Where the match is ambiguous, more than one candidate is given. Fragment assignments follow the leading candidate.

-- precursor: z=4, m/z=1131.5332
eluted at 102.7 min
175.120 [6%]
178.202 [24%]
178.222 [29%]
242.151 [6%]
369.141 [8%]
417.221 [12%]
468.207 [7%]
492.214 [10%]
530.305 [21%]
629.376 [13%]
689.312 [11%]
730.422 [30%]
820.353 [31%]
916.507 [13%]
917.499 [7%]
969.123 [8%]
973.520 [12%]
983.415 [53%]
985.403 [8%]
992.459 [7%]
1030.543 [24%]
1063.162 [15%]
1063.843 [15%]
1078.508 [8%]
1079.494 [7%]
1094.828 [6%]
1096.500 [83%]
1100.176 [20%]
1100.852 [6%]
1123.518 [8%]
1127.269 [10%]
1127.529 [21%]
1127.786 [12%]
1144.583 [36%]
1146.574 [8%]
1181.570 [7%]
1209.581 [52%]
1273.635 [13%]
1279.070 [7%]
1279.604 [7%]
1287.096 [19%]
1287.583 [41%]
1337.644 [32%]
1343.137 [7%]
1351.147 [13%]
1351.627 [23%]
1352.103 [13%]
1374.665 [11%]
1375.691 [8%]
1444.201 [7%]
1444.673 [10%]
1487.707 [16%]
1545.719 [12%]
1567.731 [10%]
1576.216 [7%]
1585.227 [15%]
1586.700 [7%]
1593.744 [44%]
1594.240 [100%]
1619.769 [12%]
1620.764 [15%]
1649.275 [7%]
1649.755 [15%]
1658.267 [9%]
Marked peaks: 175.12 [y1]; 417.22 [y3]; 530.31 [y4]; 629.38 [y5]; 730.42 [y6]; 916.51 [y7]; 973.52 [y8]; 1030.54 [y9]; 1144.58 [y10]; 1273.64 [y11]; 1374.67 [y12]; 1619.77 [y14]; 1287.10 [y21²⁺]; 1351.15 [y22²⁺]; 1444.20 [y24²⁺]; 1487.71 [y25²⁺]; 1593.74 [y27²⁺]; 689.31 [b7]; 820.35 [b8]; 983.42 [b9]; 492.21 [b9²⁺]; 1096.50 [b10]; 1209.58 [b11]; 1337.64 [b12]; 1585.23 [y27-NH3²⁺]; 1649.28 [y28-NH3²⁺]; 1127.27 [precursor-NH3⁴⁺]; 242.15 [IQ internal]; 1127.53 [precursor-NH3⁴⁺ M+1]; 1127.79 [precursor-NH3⁴⁺ M+2]; 1594.24 [y27²⁺ M+1]; 1620.76 [y14 M+1]
Peptide call: KGGETSEMYLIQPDSSVKPYRVYC(+57.02)DMNTENGGWTVIQNR, probability 99%
Modifications: carbamidomethylation on C24; Precursor mass error: +1.0 ppm; Share of listed intensity explained: 67%; Backbone bonds with an ion: 22 of 38; Measured neutral mass: 4522.104 Da; Order not fixed by the main ion series: K1-E7, P13-D14, S16-V17, P19-D25, M26-N27, Q37-N38

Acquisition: Sample organism: Macaca mulatta. Sample details: material: depleted plasma; health: cortical injury of primary motor cortex; time: 14 days after injury (before second infusion). Proteolytic enzyme: trypsin. Instrument and fragmentation method: Orbitrap Fusion Lumos, HCD.